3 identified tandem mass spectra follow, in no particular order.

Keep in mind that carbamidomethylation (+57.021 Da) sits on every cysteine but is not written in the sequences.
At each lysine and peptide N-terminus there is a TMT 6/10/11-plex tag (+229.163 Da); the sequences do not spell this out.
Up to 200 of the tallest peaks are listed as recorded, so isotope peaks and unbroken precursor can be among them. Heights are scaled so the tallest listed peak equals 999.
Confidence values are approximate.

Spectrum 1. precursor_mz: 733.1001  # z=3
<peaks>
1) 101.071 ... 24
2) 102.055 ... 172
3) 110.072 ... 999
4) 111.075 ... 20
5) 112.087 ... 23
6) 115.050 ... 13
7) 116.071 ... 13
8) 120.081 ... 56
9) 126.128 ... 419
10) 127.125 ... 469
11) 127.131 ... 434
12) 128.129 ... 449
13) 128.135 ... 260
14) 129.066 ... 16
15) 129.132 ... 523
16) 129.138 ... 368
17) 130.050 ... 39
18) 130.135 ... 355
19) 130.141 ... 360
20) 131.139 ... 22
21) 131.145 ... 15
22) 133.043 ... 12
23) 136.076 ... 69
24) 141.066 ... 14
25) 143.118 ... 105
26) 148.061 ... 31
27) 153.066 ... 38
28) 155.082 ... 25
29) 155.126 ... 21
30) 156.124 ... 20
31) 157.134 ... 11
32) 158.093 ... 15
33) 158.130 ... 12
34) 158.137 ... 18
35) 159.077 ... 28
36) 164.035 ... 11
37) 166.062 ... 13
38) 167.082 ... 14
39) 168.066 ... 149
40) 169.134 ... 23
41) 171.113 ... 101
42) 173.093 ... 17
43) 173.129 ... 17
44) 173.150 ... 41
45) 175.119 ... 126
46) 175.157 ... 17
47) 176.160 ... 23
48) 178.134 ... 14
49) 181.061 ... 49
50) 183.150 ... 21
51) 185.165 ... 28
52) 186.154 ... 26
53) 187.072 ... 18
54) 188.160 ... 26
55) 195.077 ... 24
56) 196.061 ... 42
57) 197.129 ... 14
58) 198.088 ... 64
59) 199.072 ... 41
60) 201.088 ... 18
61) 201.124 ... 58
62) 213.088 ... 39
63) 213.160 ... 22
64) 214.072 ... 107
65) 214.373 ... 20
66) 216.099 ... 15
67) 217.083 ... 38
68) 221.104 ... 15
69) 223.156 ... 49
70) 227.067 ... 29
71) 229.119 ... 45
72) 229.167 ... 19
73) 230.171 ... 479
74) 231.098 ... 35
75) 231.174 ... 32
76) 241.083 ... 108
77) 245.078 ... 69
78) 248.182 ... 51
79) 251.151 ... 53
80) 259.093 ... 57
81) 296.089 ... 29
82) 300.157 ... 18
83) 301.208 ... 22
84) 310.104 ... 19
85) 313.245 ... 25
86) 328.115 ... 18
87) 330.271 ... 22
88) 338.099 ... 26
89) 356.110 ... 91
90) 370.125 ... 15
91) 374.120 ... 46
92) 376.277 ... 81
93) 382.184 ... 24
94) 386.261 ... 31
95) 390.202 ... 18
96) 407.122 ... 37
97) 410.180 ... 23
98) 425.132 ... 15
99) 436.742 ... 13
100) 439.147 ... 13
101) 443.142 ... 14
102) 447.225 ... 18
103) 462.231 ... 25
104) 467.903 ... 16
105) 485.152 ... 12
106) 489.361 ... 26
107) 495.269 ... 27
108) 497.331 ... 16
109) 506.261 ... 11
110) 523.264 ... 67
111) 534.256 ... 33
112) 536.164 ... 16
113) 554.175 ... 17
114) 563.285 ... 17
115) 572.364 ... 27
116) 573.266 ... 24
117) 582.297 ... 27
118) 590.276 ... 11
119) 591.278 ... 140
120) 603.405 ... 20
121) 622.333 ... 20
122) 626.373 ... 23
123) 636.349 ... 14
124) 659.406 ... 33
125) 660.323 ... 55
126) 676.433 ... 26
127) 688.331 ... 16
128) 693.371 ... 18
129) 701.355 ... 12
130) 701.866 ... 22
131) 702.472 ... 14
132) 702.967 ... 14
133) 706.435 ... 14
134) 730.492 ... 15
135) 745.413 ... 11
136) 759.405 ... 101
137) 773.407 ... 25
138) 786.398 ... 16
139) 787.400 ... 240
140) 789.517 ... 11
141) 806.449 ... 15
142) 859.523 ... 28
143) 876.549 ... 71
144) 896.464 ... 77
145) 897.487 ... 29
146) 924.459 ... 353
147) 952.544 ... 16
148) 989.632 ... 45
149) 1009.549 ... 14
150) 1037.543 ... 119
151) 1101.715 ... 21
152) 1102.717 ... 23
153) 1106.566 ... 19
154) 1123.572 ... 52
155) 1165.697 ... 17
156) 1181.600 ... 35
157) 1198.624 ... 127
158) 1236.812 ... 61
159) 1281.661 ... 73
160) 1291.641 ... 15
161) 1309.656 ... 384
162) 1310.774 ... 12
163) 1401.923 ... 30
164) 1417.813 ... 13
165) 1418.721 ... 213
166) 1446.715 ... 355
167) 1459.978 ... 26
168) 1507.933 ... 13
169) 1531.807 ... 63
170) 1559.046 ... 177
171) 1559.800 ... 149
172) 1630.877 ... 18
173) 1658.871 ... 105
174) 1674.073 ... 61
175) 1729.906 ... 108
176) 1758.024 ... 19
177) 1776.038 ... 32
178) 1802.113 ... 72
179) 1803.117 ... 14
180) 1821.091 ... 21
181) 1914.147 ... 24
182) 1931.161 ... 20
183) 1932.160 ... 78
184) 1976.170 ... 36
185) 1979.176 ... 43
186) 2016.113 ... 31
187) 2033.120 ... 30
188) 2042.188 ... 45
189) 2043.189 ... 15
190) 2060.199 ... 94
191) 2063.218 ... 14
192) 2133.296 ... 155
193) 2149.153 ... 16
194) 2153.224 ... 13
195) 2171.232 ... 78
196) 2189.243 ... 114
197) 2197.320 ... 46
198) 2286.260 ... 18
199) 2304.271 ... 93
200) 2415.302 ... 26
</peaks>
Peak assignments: y1 +K 376.277, y2 +L 489.361, y3 +N 603.405, y6 +YKI 1236.812, y7^2+ +D 676.433, y9 +VG 1507.933, y12 +ALE 1821.091, b3-64 497.331, b4-64 626.373, b7-64 897.487, b9-64 1417.813, b12-64 1758.024, imm. E 102.055, imm. Y 136.076, intact tag 230.171, tag reporter 126.128, tag reporter 127.125, tag reporter 127.131, tag reporter 128.129, tag reporter 128.135, tag reporter 129.132, tag reporter 129.138, tag reporter 130.135, tag reporter 130.141, tag reporter 131.139, tag reporter 131.145, intact tag isotope 231.174
Best candidate: M(ox)ALEVGDYKINLK (prob. 0.90)
Mass error: -0.5 ppm; From protein: Cadherin-1 (CDH1, P12830); Residues: 656-668

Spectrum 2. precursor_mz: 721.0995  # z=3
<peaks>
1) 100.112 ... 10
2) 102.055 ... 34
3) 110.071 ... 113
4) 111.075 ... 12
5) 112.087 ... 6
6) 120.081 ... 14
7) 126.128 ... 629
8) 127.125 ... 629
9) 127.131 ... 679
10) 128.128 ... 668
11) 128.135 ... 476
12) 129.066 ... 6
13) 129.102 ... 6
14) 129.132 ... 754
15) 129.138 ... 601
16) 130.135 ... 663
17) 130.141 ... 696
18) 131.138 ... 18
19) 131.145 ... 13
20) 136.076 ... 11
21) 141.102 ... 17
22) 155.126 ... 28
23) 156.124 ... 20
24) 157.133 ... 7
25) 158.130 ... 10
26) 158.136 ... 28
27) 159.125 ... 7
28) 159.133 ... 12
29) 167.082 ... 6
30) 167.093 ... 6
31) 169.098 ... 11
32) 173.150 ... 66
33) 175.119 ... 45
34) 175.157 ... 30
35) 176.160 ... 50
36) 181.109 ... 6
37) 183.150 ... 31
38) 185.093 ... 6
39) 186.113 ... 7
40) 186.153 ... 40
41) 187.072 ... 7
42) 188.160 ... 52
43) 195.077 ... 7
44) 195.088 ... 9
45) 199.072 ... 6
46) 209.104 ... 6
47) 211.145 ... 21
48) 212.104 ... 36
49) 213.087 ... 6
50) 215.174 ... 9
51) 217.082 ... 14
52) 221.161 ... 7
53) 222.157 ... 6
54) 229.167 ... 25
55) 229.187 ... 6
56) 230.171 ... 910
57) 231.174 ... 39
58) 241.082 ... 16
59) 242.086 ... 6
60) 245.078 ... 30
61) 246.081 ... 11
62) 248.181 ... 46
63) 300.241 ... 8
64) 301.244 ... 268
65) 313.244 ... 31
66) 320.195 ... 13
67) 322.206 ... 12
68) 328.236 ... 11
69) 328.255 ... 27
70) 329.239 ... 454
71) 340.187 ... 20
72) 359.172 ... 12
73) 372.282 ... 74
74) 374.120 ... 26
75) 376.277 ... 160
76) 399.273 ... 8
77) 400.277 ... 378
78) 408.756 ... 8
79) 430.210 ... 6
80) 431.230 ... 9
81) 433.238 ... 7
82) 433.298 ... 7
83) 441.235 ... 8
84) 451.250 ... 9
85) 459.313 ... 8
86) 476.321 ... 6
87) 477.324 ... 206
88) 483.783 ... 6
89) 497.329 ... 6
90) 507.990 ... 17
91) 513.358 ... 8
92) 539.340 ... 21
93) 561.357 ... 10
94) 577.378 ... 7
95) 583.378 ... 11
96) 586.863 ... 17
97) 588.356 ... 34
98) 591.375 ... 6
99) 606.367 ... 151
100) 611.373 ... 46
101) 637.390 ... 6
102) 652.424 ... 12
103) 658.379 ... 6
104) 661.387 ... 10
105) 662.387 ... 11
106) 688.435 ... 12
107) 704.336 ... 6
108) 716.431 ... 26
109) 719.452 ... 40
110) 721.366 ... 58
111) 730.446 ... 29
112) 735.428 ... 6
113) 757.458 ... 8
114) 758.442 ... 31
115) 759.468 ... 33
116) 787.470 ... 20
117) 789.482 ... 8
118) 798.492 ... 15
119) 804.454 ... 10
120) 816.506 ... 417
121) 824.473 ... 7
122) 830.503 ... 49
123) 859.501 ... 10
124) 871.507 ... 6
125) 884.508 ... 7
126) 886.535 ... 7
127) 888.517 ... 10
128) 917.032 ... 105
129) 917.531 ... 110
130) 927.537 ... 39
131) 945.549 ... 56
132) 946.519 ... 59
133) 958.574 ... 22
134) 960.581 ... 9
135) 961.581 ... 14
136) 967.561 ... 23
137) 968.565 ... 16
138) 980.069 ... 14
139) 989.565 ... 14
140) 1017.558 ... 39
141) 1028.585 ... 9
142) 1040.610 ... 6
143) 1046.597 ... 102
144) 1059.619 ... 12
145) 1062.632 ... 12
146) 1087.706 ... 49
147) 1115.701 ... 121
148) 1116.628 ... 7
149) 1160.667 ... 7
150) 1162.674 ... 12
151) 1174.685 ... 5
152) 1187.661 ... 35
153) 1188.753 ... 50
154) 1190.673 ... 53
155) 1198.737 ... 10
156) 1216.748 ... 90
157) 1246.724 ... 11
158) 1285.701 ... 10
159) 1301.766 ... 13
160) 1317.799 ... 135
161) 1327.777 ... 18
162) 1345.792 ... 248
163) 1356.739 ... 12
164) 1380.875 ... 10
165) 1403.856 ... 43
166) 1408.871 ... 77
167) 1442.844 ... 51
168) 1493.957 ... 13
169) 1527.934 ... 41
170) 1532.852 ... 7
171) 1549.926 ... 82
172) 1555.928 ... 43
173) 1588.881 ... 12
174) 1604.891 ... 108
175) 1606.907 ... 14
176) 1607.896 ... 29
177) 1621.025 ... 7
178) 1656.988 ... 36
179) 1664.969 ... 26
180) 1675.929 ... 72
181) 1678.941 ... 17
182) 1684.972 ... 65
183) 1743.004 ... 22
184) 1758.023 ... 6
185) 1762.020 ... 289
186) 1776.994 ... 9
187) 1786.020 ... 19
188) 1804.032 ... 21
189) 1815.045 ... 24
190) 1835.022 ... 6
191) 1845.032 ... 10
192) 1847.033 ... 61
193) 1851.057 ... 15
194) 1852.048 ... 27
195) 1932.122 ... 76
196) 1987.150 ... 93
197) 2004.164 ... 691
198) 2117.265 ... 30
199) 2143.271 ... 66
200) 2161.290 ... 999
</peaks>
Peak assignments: y1 +K 376.277, y2 +T 477.324, y3 +E 606.367, y4 +I 719.452, y5 +P 816.506, y5^2+ 408.756, y6 +E 945.549, y7 +T 1046.597, y8 +K 1403.856, y10 +NF 1664.969, y11 +P 1762.020, y12^2+ +A 917.032, b1 +V 329.239, b2 +A 400.277, b3 +P 497.329, b4 +N 611.373, b5 +F 758.442, b6 +K 1115.701, b7 +T 1216.748, b8 +E 1345.792, b9 +P 1442.844, b10 +I 1555.928, b11 +E 1684.972, b12 +T 1786.020, y2-18 459.313, y3-18 588.356, y5-18 798.492, y6-18 927.537, y7-18 1028.585, y10-17^2+ 824.473, y12-18 1815.045, b7-18 1198.737, b8-18 1327.777, b12-18^2+ 884.508, a1 301.244, a2 372.282, a4 583.378, a5 730.446, a6 1087.706, a7 1188.753, a8 1317.799, a10 1527.934, a12 1758.023, precursor 2161.290, internal AP-28 141.102, internal AP 169.098, internal PI-28 183.150, internal PI 211.145, internal PN 212.104, internal EPI 340.187, internal PNF 359.172, internal APNF 430.210, internal TEPI 441.235, internal PNFK 716.431, internal FKTE 735.428, internal PNFKTE 946.519, imm. E 102.055, imm. F 120.081, intact tag 230.171, tag reporter 126.128, tag reporter 127.125, tag reporter 127.131, tag reporter 128.128, tag reporter 128.135, tag reporter 129.132, tag reporter 129.138, tag reporter 130.135, tag reporter 130.141, tag reporter 131.138, tag reporter 131.145, intact tag isotope 231.174, y12^2+ isotope 917.531
Best candidate: VAPNFKTEPIETK (prob. 0.99)
Mass error: +0.2 ppm; From protein: Remodeling and spacing factor 1 (RSF1, Q96T23); Residues: 451-463

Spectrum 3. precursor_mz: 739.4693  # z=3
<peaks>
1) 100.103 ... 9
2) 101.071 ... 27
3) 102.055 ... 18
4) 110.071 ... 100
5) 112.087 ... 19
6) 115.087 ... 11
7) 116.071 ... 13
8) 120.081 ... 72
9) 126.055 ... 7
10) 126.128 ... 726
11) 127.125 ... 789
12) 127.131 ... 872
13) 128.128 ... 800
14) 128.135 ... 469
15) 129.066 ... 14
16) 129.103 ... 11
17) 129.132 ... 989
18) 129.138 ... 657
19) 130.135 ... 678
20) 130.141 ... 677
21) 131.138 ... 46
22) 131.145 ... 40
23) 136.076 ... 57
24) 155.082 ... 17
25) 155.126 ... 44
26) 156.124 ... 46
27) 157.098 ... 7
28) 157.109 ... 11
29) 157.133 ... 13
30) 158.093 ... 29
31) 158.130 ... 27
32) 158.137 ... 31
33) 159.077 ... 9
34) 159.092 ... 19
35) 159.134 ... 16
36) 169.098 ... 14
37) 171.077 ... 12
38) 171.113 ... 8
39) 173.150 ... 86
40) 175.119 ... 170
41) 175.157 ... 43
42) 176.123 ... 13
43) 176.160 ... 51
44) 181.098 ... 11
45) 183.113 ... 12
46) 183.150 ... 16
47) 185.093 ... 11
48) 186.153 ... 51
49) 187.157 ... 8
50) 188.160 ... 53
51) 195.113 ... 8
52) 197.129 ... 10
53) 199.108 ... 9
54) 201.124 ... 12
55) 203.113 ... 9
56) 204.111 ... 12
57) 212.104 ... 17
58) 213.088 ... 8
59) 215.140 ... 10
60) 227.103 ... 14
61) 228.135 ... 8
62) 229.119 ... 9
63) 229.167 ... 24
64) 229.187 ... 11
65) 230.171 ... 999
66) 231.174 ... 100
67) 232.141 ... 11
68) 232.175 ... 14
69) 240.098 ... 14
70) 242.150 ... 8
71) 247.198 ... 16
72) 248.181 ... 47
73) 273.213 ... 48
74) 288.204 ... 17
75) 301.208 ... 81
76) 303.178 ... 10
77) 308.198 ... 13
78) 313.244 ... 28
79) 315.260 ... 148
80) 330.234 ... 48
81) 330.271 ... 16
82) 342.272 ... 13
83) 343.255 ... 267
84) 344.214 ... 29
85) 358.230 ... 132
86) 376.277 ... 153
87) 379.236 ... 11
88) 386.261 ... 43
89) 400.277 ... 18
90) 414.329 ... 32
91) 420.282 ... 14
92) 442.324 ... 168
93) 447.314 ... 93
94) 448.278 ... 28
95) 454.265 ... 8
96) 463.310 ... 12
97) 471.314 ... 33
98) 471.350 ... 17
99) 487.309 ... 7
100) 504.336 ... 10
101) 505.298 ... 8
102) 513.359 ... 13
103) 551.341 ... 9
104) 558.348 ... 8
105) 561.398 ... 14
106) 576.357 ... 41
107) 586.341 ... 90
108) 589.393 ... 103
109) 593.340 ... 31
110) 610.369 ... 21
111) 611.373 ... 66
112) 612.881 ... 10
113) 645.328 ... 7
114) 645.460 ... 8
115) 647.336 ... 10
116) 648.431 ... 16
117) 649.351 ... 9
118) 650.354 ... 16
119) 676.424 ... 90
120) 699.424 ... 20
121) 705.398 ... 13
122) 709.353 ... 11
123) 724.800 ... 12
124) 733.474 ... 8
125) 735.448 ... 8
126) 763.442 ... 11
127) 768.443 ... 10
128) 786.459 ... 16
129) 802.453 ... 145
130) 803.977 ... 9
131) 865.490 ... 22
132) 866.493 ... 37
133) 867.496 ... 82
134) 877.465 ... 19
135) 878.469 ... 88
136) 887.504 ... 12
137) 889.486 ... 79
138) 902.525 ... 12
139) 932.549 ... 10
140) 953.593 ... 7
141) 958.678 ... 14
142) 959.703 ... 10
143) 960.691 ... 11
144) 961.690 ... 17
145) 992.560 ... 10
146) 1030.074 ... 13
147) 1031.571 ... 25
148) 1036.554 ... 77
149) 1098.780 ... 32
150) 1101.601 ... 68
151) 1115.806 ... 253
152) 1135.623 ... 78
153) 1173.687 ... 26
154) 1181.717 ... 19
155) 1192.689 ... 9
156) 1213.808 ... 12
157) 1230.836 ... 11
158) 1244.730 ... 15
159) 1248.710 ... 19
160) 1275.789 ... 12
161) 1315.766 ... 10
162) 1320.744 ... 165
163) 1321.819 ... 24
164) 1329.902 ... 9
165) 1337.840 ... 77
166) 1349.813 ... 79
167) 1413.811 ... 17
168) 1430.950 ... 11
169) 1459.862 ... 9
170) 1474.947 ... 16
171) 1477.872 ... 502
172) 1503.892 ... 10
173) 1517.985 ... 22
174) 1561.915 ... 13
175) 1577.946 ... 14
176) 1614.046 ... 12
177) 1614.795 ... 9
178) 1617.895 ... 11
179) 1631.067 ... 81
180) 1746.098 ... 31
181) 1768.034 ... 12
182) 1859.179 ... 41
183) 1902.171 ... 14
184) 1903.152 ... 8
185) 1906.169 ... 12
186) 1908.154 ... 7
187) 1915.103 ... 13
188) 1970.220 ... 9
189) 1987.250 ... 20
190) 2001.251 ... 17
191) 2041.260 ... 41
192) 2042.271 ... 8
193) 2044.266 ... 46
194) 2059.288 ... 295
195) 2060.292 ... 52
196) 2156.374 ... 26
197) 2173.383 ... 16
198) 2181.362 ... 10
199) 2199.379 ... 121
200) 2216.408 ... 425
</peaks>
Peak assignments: y1 +R 175.119, y2 +L 288.204, y3 +K 645.460, y5 +LK 1115.806, y6 +D 1230.836, y7 +V 1329.902, y8 +T 1430.950, y9 +S 1517.985, y10 +L 1631.067, y11 +D 1746.098, y12 +I 1859.179, b1 +Q 358.230, b2 +I 471.314, b3 +D 586.341, b4 +L 699.424, b5 +S 786.459, b6 +T 887.504, b8 +VD 1101.601, y1-18 157.109, y1-17 158.093, y5-17 1098.780, y6-17 1213.808, y10-17 1614.046, b5-18 768.443, a1 330.234, a3 558.348, precursor-18^3+ 733.474, precursor 2216.408, imm. Q 101.071, imm. R-17 112.087, intact tag 230.171, tag reporter 126.128, tag reporter 127.125, tag reporter 127.131, tag reporter 128.128, tag reporter 128.135, tag reporter 129.132, tag reporter 129.138, tag reporter 130.135, tag reporter 130.141, tag reporter 131.138, tag reporter 131.145, y1 isotope 176.123, intact tag isotope 231.174, intact tag 2nd isotope 232.175
Best candidate: QIDLSTVDLKKLR (prob. 0.90)
Mass error: -0.5 ppm; From protein: Mesencephalic astrocyte-derived neurotrophic factor (MANF, P55145); Residues: 124-136

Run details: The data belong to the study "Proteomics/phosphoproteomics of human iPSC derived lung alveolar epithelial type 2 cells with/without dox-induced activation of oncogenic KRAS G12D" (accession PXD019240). Sample species: Homo sapiens. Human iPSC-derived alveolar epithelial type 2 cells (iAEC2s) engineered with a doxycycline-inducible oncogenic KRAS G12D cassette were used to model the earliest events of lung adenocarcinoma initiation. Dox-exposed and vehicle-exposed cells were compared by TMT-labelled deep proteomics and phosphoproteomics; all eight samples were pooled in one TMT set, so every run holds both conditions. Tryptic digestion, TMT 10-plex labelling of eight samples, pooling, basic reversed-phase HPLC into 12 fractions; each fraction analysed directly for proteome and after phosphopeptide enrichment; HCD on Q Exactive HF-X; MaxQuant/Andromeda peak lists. Digested with trypsin. Acquisition was done on Q Exactive HF-X. Fragments with a clear isotope pattern were recalculated as singly charged ions.